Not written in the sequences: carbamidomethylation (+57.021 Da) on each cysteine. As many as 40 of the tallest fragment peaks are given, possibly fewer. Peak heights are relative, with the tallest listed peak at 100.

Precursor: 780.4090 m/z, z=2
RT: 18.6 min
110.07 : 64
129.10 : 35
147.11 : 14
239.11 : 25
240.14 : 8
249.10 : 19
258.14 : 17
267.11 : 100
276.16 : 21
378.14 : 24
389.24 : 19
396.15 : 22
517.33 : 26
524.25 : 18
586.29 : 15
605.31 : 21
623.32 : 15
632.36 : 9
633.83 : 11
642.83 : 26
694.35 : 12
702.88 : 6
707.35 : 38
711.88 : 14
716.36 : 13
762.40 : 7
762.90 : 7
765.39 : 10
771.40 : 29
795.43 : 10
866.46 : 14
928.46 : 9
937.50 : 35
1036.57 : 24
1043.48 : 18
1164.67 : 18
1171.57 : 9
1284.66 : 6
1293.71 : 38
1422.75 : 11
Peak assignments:
y1: 147.11
y2: 276.16
y3: 389.24
y4: 517.33
y5: 632.36
y6: 795.43
y7: 866.46
y8: 937.50
y9: 1036.57
y10: 1164.67
y11: 1293.71
y12: 1422.75
y12 2+: 711.88
b2: 267.11
b3: 396.15
b4: 524.25
b5: 623.32
b6: 694.35
b7: 765.39
b8: 928.46
b9: 1043.48
b10: 1171.57
b10 2+: 586.29
b11: 1284.66
b11 2+: 642.83
b12 2+: 707.35
y1-H2O: 129.10
y2-H2O: 258.14
y12-H2O 2+: 702.88
b2-H2O: 249.10
b3-H2O: 378.14
b5-H2O: 605.31
b11-H2O 2+: 633.83
a2: 239.11
prec-H2O 2+: 771.40
immonium H: 110.07
Possible sequences: {"HEEKVAAYDKLEK": "99%"}
Precursor error: +2.8 ppm; Bond coverage: 12 of 12; Protein match: Myosin-9 (MYH9, P35579); Residues: 1401-1413; Neutral mass: 1558.803 Da; Order taken from the database: none

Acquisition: Taxonomy: Homo sapiens. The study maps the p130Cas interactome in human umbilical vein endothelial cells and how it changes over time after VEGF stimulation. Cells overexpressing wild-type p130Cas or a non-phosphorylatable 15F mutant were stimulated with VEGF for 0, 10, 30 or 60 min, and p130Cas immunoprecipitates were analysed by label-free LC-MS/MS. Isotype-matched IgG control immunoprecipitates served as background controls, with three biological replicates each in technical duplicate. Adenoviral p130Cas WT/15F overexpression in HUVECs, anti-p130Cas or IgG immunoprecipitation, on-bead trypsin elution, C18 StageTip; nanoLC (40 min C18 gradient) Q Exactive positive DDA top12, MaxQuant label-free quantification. The sample: strain: HUVEC; material: endothelial cell lysate immunoprecipitate; treatment: VEGF; time: 60 min; extract: control IP (mouse IgG); method: nanoLC-MS/MS Q Exactive, label-free DDA. Cleaved with trypsin. Ions fragmented via HCD.